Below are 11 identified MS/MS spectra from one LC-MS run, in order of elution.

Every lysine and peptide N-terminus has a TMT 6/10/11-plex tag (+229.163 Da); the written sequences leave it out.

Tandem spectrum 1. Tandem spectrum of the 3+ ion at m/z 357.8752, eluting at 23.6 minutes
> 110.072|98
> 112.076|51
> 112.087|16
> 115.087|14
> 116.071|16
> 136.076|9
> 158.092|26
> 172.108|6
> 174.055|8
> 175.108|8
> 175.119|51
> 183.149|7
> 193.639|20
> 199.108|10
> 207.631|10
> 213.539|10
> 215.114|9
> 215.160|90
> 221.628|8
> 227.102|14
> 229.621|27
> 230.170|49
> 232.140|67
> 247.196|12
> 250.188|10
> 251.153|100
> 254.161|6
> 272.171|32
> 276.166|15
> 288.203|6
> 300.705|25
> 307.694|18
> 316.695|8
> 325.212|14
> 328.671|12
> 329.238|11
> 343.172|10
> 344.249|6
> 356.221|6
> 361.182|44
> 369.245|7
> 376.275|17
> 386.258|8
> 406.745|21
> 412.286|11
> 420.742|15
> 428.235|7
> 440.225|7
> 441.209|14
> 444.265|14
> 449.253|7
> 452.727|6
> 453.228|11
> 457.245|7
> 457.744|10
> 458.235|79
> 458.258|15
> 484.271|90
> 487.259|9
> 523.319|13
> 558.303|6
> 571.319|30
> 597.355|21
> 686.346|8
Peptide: RDLPEGR
Match confidence: 99%
Other candidates: none
Backbone bonds with an ion: 6 of 6 | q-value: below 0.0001 | Organism: Equus caballus | Order not shown by the fragments: none
Assigned peaks:
112.087: Imm-R-NH3
158.092: y(1)-NH3
175.119: y(1)
193.639: b(1)^2
199.108: PE-CO internal
215.114: y(2)-NH3
227.102: PE internal
229.621: y(4)^2
230.170: cleaved tag
232.140: y(2)
251.153: b(2)^2
307.694: b(3)^2
343.172: y(3)-H2O
356.221: b(4)^2
361.182: y(3)
420.742: b(5)^2
440.225: y(4)-H2O
441.209: y(4)-NH3
449.253: b(6)^2
458.235: y(4)
484.271: b(2)-NH3
571.319: y(5)
597.355: b(3)-NH3
686.346: y(6)

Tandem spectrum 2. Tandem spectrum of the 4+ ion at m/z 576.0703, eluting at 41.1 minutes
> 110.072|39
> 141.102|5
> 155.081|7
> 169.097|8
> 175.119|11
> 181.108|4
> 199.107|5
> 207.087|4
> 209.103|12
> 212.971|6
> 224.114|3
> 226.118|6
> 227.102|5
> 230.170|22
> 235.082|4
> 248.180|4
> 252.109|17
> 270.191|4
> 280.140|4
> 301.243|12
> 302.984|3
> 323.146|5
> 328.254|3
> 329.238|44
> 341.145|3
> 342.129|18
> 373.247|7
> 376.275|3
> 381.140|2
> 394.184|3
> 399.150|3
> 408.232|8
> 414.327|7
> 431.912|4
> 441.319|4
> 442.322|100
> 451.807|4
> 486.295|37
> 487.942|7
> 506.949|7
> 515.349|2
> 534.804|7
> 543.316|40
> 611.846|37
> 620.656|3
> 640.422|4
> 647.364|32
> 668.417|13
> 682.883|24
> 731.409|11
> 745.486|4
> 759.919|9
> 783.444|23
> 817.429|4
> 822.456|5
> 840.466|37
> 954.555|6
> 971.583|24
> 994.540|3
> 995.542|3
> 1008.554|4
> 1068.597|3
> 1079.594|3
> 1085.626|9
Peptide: VIPEDGPAAHNPENVKR
Match confidence: 99%
Other candidates: none
Backbone bonds with an ion: 12 of 16 | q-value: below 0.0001 | Organism: Equus caballus | Order not shown by the fragments: P3-E4, P12-E13, N14-K16
Assigned peaks:
110.072: Imm-H
141.102: PA-CO internal
155.081: GP internal
169.097: PA internal
175.119: y(1)
181.108: AH-CO internal
199.107: PE-CO internal
209.103: AH internal
224.114: HN-CO internal
226.118: GPA internal
227.102: PE internal
230.170: cleaved tag
252.109: HN internal
280.140: AAH internal
301.243: a(1)
323.146: AHN internal
329.238: b(1)
341.145: NPE internal
342.129: PED internal
373.247: y(4)^2
394.184: AAHN internal
399.150: PEDG internal
408.232: y(8)^3
414.327: a(2)
431.912: y(9)^3
442.322: b(2)
486.295: y(6)^2
487.942: y(11)^3
506.949: y(12)^3
515.349: y(2)-NH3
534.804: y(7)-NH3^2
543.316: y(7)^2
611.846: y(8)^2
620.656: y(15)^3
640.422: a(4)
647.364: y(9)^2
668.417: b(4)
682.883: y(10)^2
731.409: y(11)^2
745.486: y(4)
759.919: y(12)^2
783.444: b(5)
817.429: y(13)^2
822.456: b(6)-H2O
840.466: b(6)
954.555: y(6)-NH3
971.583: y(6)
1008.554: b(8)
1068.597: y(7)-NH3
1079.594: b(9)
1085.626: y(7)

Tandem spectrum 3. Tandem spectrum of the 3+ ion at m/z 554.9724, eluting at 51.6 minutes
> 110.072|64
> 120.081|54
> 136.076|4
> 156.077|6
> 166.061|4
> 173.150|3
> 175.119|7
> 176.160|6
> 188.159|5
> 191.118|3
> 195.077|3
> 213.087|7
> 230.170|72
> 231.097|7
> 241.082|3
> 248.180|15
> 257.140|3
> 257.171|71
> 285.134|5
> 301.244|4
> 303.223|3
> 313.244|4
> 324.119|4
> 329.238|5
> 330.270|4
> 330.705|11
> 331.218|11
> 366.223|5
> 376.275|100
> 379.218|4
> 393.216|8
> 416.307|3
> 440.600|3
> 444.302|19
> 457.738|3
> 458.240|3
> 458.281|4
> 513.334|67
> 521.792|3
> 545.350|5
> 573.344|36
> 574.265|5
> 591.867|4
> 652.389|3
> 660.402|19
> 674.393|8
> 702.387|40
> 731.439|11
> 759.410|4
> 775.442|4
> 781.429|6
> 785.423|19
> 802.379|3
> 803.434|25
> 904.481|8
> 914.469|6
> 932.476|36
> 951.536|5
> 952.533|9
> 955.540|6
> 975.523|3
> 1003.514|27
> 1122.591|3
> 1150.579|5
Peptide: TLEETEAFHK
Match confidence: 99%
Other candidates: none
Backbone bonds with an ion: 9 of 9 | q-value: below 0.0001 | Organism: Equus caballus | Order not shown by the fragments: none
Assigned peaks:
110.072: Imm-H
120.081: Imm-F
213.087: ET-H2O internal
230.170: cleaved tag
231.097: ET internal
257.140: FH-CO internal
257.171: y(2)^2
285.134: FH internal
303.223: a(1)
330.705: y(3)^2
331.218: b(1)
366.223: y(4)^2
376.275: y(1)
416.307: a(2)
444.302: b(2)
513.334: y(2)
545.350: a(3)
573.344: b(3)
660.402: y(3)
674.393: a(4)
702.387: b(4)
731.439: y(4)
775.442: a(5)
785.423: b(5)-H2O
803.434: b(5)
904.481: a(6)
914.469: b(6)-H2O
932.476: b(6)
975.523: a(7)
1003.514: b(7)
1122.591: a(8)
1150.579: b(8)

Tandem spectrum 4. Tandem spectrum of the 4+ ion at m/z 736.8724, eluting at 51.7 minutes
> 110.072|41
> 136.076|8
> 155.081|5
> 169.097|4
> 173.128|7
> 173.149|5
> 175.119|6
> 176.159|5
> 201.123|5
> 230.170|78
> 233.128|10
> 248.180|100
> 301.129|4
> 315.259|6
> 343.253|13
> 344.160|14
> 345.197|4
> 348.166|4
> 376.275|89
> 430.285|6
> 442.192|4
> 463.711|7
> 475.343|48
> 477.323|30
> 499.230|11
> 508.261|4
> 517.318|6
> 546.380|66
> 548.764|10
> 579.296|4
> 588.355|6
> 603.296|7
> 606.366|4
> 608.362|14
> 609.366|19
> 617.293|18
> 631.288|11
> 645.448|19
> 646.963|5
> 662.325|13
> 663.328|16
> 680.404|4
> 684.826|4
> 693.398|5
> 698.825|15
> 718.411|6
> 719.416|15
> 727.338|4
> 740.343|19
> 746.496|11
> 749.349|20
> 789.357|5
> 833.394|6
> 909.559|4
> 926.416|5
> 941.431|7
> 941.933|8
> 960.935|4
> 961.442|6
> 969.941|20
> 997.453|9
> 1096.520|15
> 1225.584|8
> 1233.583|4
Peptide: DNGDGTHAVHYTPATDGPYTVAVK
Match confidence: 99%
Other candidates: none
Backbone bonds with an ion: 18 of 23 | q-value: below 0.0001 | Organism: Equus caballus | Order not shown by the fragments: N2-D4, G5-T6, P13-A14, T15-D16
Assigned peaks:
110.072: Imm-H
136.076: Imm-Y
155.081: GP internal
169.097: PA internal
173.128: TV-CO internal
201.123: TV internal
230.170: cleaved tag
301.129: HY internal
345.197: b(1)
376.275: y(1)
442.192: PATDG internal
463.711: b(7)^2
475.343: y(2)
499.230: b(8)^2
546.380: y(3)
548.764: b(9)^2
603.296: a(4)
617.293: b(10)^2
631.288: b(4)
645.448: y(4)
646.963: b(17)^3
698.825: b(11)^2
740.343: b(12)-H2O^2
746.496: y(5)
749.349: b(12)^2
789.357: b(6)
833.394: b(14)^2
909.559: y(6)
926.416: b(7)
941.431: b(16)^2
941.933: b(16)^2 isotope
960.935: b(17)-H2O^2
961.442: b(17)-H2O^2 isotope
969.941: b(17)^2
997.453: b(8)
1096.520: b(9)
1233.583: b(10)

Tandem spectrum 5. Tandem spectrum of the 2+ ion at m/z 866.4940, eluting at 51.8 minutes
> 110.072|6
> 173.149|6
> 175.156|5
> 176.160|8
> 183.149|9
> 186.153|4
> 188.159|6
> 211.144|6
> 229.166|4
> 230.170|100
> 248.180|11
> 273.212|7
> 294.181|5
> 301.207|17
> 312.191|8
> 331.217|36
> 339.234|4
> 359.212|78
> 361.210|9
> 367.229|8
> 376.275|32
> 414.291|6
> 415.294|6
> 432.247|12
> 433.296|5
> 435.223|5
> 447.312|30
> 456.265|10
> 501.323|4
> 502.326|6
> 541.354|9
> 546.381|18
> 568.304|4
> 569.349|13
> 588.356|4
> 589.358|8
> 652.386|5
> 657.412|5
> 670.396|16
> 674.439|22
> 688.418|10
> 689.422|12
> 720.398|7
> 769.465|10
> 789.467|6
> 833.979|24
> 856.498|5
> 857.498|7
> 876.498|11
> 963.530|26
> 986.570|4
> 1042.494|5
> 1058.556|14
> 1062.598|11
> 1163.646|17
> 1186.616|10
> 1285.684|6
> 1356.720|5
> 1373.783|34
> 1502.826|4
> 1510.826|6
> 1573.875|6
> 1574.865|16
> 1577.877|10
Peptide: EPITVSSDQVAK
Match confidence: 99%
Other candidates: none
Backbone bonds with an ion: 11 of 11 | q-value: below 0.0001 | Order not shown by the fragments: none
Assigned peaks:
183.149: PI-CO internal
211.144: PI internal
230.170: cleaved tag
294.181: PIT-H2O internal
312.191: PIT internal
331.217: a(1)
359.212: b(1)
376.275: y(1)
447.312: y(2)
456.265: b(2)
541.354: a(3)
546.381: y(3)
569.349: b(3)
652.386: b(4)-H2O
657.412: y(4)-NH3
670.396: b(4)
674.439: y(4)
769.465: b(5)
789.467: y(5)
856.498: b(6)
857.498: precursor-H2O^2
876.498: y(6)
963.530: y(7)
1058.556: b(8)
1062.598: y(8)
1163.646: y(9)
1186.616: b(9)
1285.684: b(10)
1356.720: b(11)
1373.783: y(11)

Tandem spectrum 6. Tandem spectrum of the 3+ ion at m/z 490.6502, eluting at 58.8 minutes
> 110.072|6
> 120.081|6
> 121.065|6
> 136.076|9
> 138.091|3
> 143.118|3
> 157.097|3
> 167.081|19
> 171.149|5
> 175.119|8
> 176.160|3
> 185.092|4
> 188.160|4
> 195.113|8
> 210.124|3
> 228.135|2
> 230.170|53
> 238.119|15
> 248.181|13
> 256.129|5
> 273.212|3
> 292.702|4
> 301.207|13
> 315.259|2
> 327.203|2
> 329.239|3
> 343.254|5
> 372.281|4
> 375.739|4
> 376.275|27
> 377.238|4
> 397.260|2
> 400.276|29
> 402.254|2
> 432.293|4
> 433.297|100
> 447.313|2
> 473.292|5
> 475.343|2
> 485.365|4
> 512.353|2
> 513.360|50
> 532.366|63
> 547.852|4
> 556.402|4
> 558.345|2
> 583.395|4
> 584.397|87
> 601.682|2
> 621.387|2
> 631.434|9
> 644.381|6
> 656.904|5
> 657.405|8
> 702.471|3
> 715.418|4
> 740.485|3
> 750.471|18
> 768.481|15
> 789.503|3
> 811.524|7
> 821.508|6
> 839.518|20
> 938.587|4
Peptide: AVIAPSAVVGK
Match confidence: 99%
Other candidates: none
Backbone bonds with an ion: 10 of 10 | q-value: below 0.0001 | Organism: Equus caballus | Order not shown by the fragments: none
Assigned peaks:
157.097: VG internal
167.081: PS-H2O internal
185.092: PS internal
230.170: cleaved tag
238.119: APS-H2O internal
256.129: APS internal
273.212: a(1)
301.207: b(1)
327.203: AVVG internal
372.281: a(2)
376.275: y(1)
400.276: b(2)
433.297: y(2)
485.365: a(3)
513.360: b(3)
532.366: y(3)
556.402: a(4)
584.397: b(4)
631.434: y(4)
702.471: y(5)
740.485: a(6)
750.471: b(6)-H2O
768.481: b(6)
789.503: y(6)
811.524: a(7)
821.508: b(7)-H2O
839.518: b(7)
938.587: b(8)

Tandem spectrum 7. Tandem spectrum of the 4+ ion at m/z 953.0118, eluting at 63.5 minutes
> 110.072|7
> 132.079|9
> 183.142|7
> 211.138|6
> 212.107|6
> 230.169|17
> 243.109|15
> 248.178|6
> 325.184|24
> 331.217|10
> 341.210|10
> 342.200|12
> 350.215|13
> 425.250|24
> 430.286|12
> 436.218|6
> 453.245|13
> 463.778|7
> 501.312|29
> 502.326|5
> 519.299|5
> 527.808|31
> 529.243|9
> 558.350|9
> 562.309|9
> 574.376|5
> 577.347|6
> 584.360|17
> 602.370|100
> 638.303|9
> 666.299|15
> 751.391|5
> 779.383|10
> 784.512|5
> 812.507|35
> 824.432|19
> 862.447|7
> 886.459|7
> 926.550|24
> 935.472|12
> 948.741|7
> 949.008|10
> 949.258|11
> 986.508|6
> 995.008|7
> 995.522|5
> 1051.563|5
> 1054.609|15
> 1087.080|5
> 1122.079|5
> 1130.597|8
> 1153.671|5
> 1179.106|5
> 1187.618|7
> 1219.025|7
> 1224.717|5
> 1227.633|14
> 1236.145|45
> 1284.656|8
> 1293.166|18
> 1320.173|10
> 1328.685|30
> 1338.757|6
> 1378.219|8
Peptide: TVATPLNQVANPNSAIFGGARPREEVQKEQE
Match confidence: 90%
Other candidates: none
Backbone bonds with an ion: 13 of 30 | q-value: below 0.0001 | Organism: Equus caballus | Order not shown by the fragments: A3-T4, P5-L6, I16-E31
Assigned peaks:
230.169: cleaved tag
243.109: NQ internal
325.184: PLN internal
331.217: b(1)
430.286: b(2)
453.245: PLNQ internal
574.376: a(4)
584.360: b(4)-H2O
602.370: b(4)
784.512: a(6)
812.507: b(6)
824.432: y(20)^3
862.447: y(21)^3
926.550: b(7)
986.508: y(15)-NH3^2
1051.563: y(16)^2
1054.609: b(8)
1087.080: y(17)^2
1122.079: y(18)-NH3^2
1130.597: y(18)^2
1153.671: b(9)
1179.106: y(19)-NH3^2
1187.618: y(19)^2
1224.717: b(10)
1227.633: y(20)-NH3^2
1236.145: y(20)^2
1284.656: y(21)-NH3^2
1293.166: y(21)^2
1320.173: y(22)-NH3^2
1328.685: y(22)^2
1338.757: b(11)
1378.219: y(23)^2

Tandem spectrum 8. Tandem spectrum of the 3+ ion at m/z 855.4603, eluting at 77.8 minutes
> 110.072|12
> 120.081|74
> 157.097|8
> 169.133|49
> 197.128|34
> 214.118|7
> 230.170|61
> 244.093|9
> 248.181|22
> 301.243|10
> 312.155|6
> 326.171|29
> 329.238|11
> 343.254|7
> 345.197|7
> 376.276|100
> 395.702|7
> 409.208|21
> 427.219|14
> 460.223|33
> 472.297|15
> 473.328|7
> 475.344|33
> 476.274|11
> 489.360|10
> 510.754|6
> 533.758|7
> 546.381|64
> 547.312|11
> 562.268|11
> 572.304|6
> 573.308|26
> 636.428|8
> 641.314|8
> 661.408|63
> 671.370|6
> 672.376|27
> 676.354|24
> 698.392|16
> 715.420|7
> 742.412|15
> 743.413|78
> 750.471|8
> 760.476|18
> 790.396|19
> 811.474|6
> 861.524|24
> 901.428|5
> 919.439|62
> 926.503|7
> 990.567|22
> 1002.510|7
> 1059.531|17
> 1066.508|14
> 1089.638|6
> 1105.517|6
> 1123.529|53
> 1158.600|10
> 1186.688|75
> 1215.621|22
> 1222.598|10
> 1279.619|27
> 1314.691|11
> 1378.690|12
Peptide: VM(+15.99)AENEFGVGVPVETVDAVK
Match confidence: 99%
Other candidates: none
Backbone bonds with an ion: 19 of 19 | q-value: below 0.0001 | Organism: Equus caballus | Order not shown by the fragments: none
Assigned peaks:
120.081: Imm-F
157.097: GV internal
169.133: VP-CO internal
197.128: VP internal
214.118: GVG internal
230.170: cleaved tag
244.093: EN internal
301.243: a(1)
326.171: PVE internal
329.238: b(1)
376.276: y(1)
427.219: PVET internal
475.344: y(2)
476.274: b(2)
546.381: y(3)
547.312: b(3)
641.314: PVETVD internal
661.408: y(4)
676.354: b(4)
760.476: y(5)
790.396: b(5)
861.524: y(6)
901.428: b(6)-H2O
919.439: b(6)
990.567: y(7)
1002.510: b(7)-CH4SO
1059.531: b(8)-CH4SO
1066.508: b(7)
1089.638: y(8)
1105.517: b(8)-H2O
1123.529: b(8)
1158.600: b(9)-CH4SO
1186.688: y(9)
1215.621: b(10)-CH4SO
1222.598: b(9)
1279.619: b(10)
1314.691: b(11)-CH4SO
1378.690: b(11)

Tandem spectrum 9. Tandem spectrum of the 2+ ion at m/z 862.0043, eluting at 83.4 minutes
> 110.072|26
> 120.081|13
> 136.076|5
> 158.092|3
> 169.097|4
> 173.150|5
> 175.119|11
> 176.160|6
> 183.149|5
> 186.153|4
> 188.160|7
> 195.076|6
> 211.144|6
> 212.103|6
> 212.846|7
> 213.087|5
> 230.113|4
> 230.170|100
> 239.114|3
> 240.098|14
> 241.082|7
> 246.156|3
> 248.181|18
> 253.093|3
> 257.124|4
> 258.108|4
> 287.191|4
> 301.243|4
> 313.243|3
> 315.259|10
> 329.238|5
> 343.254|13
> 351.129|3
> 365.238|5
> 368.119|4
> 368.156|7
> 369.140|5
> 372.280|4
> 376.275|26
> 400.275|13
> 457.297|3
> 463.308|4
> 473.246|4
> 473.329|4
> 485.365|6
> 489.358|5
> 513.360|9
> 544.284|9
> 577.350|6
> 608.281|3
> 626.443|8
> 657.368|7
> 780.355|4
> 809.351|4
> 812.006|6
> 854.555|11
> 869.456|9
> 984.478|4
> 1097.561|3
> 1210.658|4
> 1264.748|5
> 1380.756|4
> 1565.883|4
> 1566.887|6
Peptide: IGILLDYENSK
Match confidence: 99%
Other candidates: none
Backbone bonds with an ion: 9 of 10 | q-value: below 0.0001 | Organism: Equus caballus | Order not shown by the fragments: Y7-E8
Assigned peaks:
136.076: Imm-Y
230.170: cleaved tag
315.259: a(1)
343.254: b(1)
372.280: a(2)
376.275: y(1)
400.275: b(2)
463.308: y(2)
485.365: a(3)
513.360: b(3)
577.350: y(3)
626.443: b(4)
854.555: b(6)
869.456: y(5)
984.478: y(6)
1097.561: y(7)
1210.658: y(8)
1380.756: y(10)

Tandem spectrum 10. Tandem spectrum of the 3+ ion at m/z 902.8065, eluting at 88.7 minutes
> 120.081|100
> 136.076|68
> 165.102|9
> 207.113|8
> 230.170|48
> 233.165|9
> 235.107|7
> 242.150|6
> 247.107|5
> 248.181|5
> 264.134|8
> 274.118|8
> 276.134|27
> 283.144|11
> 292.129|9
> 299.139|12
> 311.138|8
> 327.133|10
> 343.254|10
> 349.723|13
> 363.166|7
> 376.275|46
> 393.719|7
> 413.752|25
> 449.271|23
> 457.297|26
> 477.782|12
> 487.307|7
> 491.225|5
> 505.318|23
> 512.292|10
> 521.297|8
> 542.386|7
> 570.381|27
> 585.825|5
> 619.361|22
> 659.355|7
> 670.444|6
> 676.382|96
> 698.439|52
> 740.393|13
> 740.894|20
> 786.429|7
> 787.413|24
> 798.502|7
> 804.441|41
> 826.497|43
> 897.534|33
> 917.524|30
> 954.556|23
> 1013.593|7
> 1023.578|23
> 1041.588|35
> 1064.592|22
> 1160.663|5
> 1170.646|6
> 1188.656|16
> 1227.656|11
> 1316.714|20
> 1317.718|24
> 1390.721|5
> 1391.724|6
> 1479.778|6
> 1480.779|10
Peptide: LNLQQAGSFQYYFLQGNEK
Match confidence: 99%
Other candidates: none
Backbone bonds with an ion: 18 of 18 | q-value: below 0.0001 | Organism: Equus caballus | Order not shown by the fragments: none
Assigned peaks:
120.081: Imm-F
136.076: Imm-Y
207.113: SF-CO internal
230.170: cleaved tag
235.107: SF internal
242.150: LQ internal
264.134: QY-CO internal
276.134: FQ internal
283.144: YF-CO internal
292.129: QY internal
299.139: YY-CO internal
311.138: YF internal
327.133: YY internal
343.254: b(1)
363.166: SFQ internal
376.275: y(1)
393.719: y(5)-H2O^2
457.297: b(2)
487.307: y(2)-H2O
505.318: y(2)
542.386: a(3)
570.381: b(3)
619.361: y(3)
659.355: y(4)-NH3
670.444: a(4)
676.382: y(4)
698.439: b(4)
786.429: y(5)-H2O
787.413: y(5)-NH3
798.502: a(5)
804.441: y(5)
826.497: b(5)
897.534: b(6)
917.524: y(6)
954.556: b(7)
1013.593: a(8)
1023.578: b(8)-H2O
1041.588: b(8)
1064.592: y(7)
1160.663: a(9)
1170.646: b(9)-H2O
1188.656: b(9)
1227.656: y(8)
1316.714: b(10)
1317.718: b(10) isotope
1390.721: y(9)
1391.724: y(9) isotope
1479.778: b(11)
1480.779: b(11) isotope

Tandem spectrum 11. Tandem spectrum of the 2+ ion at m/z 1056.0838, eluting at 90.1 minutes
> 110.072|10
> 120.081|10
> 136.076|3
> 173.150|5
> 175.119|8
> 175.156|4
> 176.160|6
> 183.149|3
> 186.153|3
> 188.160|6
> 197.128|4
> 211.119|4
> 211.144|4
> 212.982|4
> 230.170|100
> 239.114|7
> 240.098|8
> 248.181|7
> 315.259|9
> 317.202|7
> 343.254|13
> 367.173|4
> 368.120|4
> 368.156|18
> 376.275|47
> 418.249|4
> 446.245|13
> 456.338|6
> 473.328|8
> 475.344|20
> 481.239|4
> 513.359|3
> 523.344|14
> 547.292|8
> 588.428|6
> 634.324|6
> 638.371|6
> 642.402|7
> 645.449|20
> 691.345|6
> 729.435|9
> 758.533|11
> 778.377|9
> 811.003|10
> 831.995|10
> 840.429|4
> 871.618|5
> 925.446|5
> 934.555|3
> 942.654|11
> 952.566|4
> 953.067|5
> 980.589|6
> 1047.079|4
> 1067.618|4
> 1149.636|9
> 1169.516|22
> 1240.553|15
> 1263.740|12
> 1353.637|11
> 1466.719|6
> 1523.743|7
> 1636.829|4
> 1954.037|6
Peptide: SETSGSFEDALLGIVK
Match confidence: 99%
Other candidates: none
Backbone bonds with an ion: 14 of 15 | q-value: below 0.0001 | Order not shown by the fragments: E8-D9
Assigned peaks:
120.081: Imm-F
230.170: cleaved tag
317.202: b(1)
376.275: y(1)
418.249: a(2)
446.245: b(2)
475.344: y(2)
547.292: b(3)
588.428: y(3)
634.324: b(4)
645.449: y(4)
691.345: b(5)
758.533: y(5)
778.377: b(6)
871.618: y(6)
925.446: b(7)
942.654: y(7)
1047.079: precursor-H2O^2
1169.516: b(9)
1240.553: b(10)
1353.637: b(11)
1466.719: b(12)
1523.743: b(13)
1636.829: b(14)

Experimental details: The material is from Equus caballus. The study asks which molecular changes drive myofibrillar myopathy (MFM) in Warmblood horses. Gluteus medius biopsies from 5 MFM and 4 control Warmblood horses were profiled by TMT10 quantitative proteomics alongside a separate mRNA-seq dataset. Recorded for this sample: strain: Warmblood; material: gluteus medius muscle; mixed groups: myofibrillar myopathy and control horses in one TMT10 set; extract: RIPA buffer protein extract, tryptic peptides. Protease for the digest: trypsin. Spectra from Q Exactive HF.